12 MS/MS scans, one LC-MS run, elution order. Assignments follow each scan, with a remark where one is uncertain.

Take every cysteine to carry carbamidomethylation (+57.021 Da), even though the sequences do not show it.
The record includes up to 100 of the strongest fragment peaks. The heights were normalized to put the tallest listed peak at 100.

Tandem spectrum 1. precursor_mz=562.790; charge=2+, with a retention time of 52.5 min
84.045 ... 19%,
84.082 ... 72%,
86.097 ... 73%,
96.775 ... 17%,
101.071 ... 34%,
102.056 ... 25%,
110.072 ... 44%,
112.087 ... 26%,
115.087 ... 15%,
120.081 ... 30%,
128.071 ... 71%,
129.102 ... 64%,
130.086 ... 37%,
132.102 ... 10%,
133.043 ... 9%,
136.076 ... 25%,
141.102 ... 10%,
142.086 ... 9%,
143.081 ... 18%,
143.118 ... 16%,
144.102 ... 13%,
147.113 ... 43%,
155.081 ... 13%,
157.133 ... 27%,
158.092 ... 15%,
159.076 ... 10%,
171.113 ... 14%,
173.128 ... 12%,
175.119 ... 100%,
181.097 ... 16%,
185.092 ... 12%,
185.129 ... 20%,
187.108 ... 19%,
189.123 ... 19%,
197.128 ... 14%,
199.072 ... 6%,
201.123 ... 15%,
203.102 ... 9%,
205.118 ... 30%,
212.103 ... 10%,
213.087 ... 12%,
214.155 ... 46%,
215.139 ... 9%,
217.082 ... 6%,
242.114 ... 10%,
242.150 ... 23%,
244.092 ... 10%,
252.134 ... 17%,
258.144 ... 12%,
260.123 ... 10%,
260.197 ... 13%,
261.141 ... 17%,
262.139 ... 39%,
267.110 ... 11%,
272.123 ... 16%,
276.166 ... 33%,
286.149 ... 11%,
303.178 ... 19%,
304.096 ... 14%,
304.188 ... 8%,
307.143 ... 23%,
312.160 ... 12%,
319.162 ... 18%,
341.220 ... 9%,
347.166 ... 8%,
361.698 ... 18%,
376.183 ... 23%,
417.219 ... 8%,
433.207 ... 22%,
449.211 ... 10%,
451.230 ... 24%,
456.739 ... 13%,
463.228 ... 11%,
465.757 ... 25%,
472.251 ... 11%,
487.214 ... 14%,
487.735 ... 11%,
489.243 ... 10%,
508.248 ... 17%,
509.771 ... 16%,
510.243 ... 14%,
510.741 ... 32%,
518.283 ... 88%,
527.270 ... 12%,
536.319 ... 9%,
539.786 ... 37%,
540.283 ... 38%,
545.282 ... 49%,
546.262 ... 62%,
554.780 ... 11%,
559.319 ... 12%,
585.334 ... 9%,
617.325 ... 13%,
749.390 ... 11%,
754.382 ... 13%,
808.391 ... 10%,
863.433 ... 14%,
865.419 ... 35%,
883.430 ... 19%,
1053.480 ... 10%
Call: unassigned

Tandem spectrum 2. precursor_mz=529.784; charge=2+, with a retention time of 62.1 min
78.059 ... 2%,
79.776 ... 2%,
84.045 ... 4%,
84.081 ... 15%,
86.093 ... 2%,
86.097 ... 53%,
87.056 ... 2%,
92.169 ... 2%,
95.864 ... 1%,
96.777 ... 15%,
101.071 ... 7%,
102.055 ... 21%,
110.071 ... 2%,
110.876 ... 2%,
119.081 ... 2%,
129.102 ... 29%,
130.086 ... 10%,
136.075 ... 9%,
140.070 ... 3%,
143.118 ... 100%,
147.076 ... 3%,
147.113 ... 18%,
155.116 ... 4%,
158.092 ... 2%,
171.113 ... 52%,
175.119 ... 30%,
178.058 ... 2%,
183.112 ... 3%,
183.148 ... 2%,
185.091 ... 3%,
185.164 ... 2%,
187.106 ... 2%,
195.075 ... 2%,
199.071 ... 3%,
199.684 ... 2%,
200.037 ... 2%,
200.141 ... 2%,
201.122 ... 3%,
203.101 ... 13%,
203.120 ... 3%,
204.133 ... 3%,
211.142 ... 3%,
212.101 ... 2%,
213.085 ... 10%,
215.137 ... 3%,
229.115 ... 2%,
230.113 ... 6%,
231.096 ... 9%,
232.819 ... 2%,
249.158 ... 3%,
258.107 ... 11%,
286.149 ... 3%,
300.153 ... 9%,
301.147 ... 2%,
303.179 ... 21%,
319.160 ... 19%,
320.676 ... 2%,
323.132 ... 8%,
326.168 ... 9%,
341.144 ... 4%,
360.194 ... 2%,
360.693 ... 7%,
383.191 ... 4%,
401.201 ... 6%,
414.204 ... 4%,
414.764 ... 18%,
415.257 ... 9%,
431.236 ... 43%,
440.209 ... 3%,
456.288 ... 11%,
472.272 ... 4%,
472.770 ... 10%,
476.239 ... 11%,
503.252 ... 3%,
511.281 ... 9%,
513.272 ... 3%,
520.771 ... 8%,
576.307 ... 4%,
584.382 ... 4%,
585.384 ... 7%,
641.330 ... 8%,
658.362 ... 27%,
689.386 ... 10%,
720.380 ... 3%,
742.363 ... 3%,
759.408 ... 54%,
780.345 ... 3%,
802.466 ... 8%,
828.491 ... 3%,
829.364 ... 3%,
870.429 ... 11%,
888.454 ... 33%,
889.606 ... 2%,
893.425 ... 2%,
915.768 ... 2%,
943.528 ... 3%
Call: GLETQVQQR [85%]
Monoisotopic mass: 1057.5516 Da; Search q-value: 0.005; Order not fixed by the main ion series: G1-L2, Q5-V6
Fragment assignments: immonium E-H2O 84.045; immonium L/I 86.097; immonium Q 101.071; immonium E 102.055; a2 143.118; y1-NH3 158.092; b2 171.113; y1 175.119; internal ET-CO 203.101; internal TQ-H2O 212.101; internal ET-H2O 213.085; internal TQ 230.113; internal ET 231.096; y2-NH3 286.149; b3 300.153; y2 303.179; b4-H2O 383.191; b4 401.201; y3-NH3 414.204; y3 431.236; y4-NH3 513.272; precursor-H2O²⁺ 520.771; y5-NH3 641.330; y5 658.362; y6 759.408; y7 888.454

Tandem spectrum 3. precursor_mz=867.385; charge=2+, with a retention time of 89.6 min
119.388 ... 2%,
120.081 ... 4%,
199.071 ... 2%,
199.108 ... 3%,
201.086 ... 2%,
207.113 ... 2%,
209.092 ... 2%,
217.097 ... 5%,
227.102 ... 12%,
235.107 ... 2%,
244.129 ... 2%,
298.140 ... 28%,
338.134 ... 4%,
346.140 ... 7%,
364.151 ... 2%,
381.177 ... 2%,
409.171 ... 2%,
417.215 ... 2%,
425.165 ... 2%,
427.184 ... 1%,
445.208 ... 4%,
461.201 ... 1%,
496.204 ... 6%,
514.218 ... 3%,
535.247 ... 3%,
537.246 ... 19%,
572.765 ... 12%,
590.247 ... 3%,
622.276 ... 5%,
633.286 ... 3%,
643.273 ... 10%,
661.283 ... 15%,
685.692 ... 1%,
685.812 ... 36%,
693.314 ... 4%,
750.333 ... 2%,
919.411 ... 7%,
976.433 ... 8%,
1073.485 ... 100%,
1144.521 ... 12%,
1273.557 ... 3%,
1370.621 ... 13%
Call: not identified

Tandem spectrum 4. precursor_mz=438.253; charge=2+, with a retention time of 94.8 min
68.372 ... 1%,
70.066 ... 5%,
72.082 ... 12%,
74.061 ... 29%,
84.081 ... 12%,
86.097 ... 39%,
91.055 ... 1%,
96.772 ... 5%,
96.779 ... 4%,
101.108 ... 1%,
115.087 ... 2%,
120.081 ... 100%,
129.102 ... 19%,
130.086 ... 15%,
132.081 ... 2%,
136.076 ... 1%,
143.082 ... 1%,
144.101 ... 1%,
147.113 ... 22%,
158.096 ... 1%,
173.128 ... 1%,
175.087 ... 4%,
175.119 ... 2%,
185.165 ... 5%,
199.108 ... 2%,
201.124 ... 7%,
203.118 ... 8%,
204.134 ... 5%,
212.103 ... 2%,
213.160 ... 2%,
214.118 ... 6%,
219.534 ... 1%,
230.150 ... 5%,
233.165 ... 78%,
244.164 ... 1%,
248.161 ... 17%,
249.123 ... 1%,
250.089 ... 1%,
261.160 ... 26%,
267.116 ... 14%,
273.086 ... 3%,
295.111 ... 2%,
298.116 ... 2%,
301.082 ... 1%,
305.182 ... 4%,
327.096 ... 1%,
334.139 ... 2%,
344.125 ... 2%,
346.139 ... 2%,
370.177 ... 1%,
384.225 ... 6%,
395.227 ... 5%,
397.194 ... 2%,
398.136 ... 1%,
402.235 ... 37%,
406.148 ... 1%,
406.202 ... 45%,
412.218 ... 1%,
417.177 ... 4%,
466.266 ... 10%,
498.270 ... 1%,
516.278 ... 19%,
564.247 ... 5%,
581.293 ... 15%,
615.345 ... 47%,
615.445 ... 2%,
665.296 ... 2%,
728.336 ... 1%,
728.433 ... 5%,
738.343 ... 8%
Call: FLVNPTGK [50%]; else FIVNPTGK [50%]
Fragment assignments (top candidate): immonium P 70.066; immonium V 72.082; immonium T 74.061; immonium K-NH3 84.081; immonium L/I 86.097; immonium K 101.108; immonium F 120.081; y1-H2O 129.102; y1-NH3 130.086; y1 147.113; internal LV-CO 185.165; internal PT 199.108; y2 204.134; internal NP 212.103; internal LV 213.160; internal VN 214.118; a2 233.165; b2 261.160; y3 305.182; y4-H2O 384.225; y4 402.235; internal VNPT 412.218; y5-H2O 498.270; y5 516.278; y6 615.345; y7 728.433

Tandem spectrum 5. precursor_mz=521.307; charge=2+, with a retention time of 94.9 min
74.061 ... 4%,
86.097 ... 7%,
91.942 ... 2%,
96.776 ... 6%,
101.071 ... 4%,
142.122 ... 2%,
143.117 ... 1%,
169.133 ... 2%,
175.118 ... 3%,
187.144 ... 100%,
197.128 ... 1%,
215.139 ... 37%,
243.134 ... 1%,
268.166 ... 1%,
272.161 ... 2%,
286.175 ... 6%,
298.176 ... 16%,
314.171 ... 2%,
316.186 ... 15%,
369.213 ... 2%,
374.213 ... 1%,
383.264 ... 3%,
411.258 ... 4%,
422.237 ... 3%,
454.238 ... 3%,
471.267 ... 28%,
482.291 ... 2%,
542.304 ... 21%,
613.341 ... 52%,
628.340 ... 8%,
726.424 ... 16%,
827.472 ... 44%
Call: TITIAAPGAAR [99%]
Monoisotopic mass: 1040.5978 Da; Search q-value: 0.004; Order not fixed by the main ion series: T1-I2, G8-A10
Fragment assignments: a1 74.061; immonium L/I 86.097; y1 175.118; a2 187.144; b2-H2O 197.128; b2 215.139; internal TIA-H2O 268.166; internal TIA 286.175; b3-H2O 298.176; b3 316.186; y4 374.213; b4-H2O 411.258; y5-NH3 454.238; y5 471.267; b5-H2O 482.291; y6 542.304; y7 613.341; y8 726.424; y9 827.472

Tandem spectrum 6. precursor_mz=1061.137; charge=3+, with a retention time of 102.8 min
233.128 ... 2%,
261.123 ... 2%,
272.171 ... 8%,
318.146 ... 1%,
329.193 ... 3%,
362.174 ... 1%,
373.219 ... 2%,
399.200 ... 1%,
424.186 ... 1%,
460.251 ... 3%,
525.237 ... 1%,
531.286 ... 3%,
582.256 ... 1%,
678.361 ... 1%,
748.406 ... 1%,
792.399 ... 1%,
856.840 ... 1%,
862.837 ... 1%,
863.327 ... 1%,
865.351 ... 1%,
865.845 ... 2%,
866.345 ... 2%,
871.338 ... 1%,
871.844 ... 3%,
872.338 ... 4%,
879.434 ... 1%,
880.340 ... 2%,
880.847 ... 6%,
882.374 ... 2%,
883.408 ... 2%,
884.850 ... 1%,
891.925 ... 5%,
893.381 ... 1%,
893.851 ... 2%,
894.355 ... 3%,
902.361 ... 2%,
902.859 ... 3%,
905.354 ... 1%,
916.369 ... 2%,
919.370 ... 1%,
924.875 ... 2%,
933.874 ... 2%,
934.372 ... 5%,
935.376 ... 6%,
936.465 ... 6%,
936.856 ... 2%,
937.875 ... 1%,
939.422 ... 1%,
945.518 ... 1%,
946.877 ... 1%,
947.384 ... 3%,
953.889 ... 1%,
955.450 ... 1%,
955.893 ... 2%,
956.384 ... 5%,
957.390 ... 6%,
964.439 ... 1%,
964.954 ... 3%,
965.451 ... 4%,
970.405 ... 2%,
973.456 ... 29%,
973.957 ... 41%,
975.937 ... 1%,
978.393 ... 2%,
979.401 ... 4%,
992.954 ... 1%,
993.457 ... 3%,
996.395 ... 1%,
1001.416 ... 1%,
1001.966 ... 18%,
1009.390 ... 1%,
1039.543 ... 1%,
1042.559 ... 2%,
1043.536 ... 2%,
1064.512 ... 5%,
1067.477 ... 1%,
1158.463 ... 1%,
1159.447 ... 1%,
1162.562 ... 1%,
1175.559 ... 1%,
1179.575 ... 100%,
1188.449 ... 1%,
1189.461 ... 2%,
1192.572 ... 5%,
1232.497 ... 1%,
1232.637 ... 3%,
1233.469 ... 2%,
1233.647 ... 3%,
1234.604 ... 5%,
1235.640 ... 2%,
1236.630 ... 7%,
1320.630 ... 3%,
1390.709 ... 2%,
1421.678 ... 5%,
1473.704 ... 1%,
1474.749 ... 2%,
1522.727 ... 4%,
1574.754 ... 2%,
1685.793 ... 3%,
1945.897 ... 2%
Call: not identified

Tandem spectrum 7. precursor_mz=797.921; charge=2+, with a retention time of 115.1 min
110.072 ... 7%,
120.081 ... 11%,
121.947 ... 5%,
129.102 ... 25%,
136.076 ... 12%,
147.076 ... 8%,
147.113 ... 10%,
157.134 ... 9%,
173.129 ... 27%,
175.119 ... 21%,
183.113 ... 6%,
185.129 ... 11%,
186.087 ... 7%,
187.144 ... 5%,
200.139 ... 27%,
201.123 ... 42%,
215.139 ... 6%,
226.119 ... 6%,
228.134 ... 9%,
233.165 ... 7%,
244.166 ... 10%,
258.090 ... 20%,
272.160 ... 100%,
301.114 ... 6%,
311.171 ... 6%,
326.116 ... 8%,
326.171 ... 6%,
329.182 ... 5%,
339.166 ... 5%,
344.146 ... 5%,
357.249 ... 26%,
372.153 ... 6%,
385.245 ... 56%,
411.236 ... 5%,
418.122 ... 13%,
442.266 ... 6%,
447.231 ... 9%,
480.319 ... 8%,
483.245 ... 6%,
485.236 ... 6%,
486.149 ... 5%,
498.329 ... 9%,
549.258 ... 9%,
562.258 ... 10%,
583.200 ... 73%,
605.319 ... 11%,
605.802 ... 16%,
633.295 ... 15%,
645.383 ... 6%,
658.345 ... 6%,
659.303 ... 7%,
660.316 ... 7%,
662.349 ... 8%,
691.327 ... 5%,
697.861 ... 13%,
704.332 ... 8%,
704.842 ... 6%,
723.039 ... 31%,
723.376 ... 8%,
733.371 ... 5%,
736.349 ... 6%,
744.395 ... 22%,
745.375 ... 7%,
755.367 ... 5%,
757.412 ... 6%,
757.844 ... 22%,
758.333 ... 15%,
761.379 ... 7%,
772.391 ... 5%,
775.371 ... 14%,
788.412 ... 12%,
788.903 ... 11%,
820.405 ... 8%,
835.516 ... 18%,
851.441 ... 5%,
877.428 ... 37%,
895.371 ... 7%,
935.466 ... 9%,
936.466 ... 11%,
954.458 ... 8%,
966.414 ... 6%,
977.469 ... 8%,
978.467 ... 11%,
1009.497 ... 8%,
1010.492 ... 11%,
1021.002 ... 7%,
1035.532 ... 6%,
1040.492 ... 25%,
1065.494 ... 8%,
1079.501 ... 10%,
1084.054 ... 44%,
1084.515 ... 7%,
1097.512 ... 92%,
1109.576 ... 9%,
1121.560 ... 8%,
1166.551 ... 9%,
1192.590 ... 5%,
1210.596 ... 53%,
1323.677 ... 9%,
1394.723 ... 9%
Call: none found

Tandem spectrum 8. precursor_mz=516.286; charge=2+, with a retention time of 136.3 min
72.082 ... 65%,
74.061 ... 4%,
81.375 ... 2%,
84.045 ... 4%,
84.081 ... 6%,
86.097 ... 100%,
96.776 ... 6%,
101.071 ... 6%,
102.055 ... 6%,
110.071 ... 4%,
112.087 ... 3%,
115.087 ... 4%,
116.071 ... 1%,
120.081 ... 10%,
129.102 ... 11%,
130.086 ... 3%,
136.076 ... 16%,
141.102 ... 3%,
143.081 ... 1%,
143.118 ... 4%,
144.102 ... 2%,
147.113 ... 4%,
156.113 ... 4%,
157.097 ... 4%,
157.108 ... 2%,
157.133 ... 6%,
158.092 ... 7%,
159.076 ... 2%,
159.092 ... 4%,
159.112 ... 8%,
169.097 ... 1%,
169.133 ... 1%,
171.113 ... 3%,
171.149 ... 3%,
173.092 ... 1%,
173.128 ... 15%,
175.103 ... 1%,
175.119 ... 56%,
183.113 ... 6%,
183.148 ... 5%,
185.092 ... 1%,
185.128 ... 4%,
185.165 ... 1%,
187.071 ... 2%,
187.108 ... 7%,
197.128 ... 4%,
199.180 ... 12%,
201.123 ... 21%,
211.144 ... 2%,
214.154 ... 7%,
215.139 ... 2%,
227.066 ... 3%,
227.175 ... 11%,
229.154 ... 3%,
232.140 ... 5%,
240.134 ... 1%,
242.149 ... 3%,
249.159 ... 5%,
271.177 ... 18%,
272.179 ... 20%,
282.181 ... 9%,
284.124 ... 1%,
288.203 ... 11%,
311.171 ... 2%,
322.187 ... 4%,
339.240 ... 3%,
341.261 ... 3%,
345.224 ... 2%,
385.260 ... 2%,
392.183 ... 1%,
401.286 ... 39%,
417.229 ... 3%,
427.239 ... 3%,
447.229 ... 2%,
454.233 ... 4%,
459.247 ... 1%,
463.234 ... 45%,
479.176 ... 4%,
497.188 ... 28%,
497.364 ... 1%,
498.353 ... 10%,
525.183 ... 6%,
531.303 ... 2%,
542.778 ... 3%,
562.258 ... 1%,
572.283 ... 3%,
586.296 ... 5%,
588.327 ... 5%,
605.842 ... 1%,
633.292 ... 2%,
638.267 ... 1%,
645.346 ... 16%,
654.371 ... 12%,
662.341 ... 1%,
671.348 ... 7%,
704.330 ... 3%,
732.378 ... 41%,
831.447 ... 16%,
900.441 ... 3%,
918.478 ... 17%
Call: ISVSGGWLGR [99%]
Monoisotopic mass: 1030.5560 Da; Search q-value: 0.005; Order not fixed by the main ion series: none
Fragment assignments: immonium V 72.082; immonium L/I 86.097; immonium R-NH3 112.087; internal LG-CO 143.118; y1-H2O 157.108; y1-NH3 158.092; immonium W 159.092; internal SV-CO 159.112; internal SV-H2O 169.097; internal LG 171.113; a2 173.128; y1 175.119; b2-H2O 183.113; internal SV 187.108; b2 201.123; y2 232.140; b3-H2O 282.181; y3 345.224; y4 531.303; y5 588.327; y6 645.346; y7 732.378; y8 831.447; y9 918.478

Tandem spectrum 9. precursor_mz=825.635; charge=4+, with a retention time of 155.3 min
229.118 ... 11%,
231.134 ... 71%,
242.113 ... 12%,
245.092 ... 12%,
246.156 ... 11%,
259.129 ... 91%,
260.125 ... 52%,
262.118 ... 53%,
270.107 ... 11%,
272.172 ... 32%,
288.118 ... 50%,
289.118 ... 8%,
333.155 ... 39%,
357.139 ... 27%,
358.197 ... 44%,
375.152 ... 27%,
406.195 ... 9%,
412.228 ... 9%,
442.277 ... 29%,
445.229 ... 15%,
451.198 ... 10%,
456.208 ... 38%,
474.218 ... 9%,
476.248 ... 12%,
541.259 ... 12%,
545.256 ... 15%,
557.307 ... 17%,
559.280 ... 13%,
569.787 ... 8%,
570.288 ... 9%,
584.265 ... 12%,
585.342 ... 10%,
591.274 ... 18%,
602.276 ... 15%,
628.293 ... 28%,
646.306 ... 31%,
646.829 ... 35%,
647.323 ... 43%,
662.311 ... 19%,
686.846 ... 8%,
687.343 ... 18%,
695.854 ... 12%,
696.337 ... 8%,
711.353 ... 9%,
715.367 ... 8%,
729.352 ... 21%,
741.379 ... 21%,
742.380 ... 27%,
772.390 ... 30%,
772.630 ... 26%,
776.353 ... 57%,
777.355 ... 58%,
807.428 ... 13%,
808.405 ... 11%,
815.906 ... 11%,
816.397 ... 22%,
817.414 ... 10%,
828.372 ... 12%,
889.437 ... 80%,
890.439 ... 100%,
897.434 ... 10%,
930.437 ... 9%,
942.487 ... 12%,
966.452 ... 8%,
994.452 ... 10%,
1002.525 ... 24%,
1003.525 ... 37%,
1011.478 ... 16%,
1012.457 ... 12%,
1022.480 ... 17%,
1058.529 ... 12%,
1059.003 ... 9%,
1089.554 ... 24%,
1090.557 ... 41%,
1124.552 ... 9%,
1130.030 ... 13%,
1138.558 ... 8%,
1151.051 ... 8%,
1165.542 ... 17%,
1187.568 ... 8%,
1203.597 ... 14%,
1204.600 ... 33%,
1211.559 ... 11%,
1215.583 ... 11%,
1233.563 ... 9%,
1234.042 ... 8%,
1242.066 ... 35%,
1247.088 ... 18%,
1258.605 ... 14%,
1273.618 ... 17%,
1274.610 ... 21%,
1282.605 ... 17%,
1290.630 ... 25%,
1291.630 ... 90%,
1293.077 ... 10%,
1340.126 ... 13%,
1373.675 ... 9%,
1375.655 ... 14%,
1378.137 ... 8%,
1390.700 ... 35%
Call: unidentified

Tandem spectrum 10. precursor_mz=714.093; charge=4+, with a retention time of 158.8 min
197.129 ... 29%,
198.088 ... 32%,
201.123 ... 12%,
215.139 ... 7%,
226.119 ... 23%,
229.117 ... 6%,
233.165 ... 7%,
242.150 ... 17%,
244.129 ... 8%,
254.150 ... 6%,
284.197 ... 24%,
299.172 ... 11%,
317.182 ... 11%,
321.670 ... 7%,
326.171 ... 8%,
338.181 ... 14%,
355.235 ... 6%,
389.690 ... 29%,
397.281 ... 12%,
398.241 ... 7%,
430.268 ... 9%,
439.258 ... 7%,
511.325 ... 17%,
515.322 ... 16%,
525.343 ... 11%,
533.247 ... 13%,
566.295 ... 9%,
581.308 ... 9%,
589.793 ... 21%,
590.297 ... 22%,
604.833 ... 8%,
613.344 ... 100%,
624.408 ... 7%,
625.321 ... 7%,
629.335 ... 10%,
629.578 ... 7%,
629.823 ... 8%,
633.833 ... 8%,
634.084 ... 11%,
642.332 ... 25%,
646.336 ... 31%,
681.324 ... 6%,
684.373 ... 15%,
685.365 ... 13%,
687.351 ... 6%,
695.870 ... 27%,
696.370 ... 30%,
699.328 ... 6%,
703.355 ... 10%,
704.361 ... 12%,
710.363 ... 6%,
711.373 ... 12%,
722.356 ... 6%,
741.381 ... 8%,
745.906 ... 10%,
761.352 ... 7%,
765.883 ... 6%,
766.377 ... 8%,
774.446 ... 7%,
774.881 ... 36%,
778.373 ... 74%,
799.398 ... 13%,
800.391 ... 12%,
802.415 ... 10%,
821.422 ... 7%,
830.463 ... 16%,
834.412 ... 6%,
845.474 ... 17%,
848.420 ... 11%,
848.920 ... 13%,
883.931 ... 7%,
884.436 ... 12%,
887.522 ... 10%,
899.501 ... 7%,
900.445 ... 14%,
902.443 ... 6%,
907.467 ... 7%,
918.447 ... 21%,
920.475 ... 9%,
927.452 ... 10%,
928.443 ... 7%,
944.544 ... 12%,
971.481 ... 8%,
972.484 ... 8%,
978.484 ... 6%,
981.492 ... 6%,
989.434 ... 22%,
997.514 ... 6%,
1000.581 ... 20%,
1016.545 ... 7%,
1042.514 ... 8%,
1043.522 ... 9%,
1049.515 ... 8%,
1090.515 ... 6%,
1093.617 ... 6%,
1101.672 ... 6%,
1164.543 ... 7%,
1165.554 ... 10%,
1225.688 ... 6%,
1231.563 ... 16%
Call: no confident match

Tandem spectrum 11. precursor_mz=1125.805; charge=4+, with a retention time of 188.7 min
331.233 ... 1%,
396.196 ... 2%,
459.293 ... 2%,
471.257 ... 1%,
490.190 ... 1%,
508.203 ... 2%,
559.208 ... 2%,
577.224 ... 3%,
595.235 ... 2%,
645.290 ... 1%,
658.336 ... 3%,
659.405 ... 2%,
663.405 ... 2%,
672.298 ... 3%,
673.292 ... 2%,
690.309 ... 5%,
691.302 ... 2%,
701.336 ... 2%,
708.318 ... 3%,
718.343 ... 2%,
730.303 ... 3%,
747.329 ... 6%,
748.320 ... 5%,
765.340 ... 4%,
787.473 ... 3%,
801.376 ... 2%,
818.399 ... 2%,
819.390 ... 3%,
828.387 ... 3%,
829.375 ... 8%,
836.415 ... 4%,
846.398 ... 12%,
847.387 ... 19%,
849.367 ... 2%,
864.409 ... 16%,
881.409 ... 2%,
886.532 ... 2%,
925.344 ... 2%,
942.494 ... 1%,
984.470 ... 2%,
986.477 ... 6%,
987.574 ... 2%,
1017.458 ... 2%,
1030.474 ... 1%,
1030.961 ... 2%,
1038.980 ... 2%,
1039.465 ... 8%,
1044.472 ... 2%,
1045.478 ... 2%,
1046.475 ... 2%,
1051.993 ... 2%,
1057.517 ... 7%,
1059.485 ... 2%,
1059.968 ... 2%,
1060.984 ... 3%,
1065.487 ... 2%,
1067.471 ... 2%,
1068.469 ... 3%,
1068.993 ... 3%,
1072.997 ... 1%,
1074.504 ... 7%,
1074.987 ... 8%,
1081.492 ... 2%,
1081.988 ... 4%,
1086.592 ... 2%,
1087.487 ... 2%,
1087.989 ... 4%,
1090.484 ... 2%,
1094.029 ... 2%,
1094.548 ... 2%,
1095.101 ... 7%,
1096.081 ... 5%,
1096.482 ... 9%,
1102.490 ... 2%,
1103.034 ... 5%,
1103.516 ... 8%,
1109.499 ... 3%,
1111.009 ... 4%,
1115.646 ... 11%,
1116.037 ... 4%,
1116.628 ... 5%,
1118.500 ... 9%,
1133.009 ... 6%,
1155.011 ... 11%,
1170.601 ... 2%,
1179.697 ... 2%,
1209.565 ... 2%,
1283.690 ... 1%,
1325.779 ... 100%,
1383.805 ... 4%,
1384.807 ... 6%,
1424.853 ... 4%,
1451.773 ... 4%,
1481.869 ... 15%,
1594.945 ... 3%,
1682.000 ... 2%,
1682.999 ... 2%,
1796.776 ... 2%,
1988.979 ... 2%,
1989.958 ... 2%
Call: not identified

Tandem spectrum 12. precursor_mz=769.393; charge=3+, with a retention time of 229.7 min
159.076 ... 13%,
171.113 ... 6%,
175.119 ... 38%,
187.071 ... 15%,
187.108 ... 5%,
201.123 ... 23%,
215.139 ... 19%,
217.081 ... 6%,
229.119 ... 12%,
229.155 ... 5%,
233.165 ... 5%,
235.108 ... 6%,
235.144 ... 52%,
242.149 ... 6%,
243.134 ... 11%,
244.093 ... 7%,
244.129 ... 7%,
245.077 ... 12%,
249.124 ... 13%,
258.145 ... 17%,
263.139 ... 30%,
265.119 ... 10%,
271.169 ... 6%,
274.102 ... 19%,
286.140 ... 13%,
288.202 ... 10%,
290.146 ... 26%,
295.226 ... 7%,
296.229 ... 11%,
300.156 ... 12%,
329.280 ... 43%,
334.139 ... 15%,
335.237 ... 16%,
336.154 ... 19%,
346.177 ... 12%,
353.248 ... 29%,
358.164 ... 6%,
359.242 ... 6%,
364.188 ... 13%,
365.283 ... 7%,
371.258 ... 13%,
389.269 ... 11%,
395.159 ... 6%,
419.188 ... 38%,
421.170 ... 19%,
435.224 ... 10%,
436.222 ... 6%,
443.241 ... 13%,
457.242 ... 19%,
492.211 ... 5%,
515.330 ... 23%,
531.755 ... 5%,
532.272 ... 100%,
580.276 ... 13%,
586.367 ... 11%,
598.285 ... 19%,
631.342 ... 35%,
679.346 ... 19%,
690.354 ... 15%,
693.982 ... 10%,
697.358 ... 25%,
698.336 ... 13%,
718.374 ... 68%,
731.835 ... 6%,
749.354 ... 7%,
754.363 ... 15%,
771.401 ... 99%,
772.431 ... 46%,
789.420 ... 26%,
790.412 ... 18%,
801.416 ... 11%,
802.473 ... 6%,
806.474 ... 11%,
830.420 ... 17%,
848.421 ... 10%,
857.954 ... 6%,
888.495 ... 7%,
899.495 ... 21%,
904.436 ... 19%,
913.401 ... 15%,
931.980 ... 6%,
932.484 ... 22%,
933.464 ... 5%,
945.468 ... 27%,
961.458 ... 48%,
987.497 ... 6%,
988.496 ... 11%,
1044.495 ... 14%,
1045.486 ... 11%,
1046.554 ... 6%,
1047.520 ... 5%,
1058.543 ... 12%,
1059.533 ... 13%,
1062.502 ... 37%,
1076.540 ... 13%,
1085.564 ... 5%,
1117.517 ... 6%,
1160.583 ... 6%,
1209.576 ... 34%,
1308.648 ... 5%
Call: not identified

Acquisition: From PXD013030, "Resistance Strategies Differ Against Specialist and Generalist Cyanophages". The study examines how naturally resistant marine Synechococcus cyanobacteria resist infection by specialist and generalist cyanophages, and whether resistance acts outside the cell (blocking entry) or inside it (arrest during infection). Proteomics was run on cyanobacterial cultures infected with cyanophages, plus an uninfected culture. Proteolysis was carried out with trypsin. Instrument and fragmentation method: Q Exactive, HCD.